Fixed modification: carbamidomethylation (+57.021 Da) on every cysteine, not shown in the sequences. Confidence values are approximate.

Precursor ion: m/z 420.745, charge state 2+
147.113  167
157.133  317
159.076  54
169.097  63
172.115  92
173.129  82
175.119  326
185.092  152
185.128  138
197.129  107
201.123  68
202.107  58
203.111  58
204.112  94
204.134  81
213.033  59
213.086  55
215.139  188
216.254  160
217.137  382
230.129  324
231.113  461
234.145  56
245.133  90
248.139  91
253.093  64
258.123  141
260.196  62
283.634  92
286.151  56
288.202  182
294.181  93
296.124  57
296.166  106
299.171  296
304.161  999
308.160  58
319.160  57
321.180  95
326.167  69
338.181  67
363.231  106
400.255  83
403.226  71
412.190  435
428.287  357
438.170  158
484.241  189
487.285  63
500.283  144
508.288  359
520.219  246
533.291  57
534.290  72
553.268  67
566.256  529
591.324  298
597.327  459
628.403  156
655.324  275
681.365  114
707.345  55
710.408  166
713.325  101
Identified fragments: 428.287 is y4, 147.113 is y1, 628.403 is y6, 185.092 is a2, 363.231 is y7^2, 260.196 is y2, 296.124 is b3-H2O, 213.086 is b2
Potential peptides:
1) DPTVPAIK (0.90)
Elemental formula: C38H65N9O12
Calculated monoisotopic mass: 839.4753 Da
Intensity explained: 10%
Cleavages seen: 5 of 7
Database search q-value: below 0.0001
Protein's organism: Bos taurus
Precursor neutral mass: 839.475 Da
Residues whose order the peaks leave open: T3-V4, P5-A6

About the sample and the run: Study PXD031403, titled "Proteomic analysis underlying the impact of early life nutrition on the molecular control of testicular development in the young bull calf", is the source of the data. The material is from Bos taurus. Peptides were produced with trypsin as the protease. The instrument in this experiment was Q Exactive; ions were fragmented by HCD.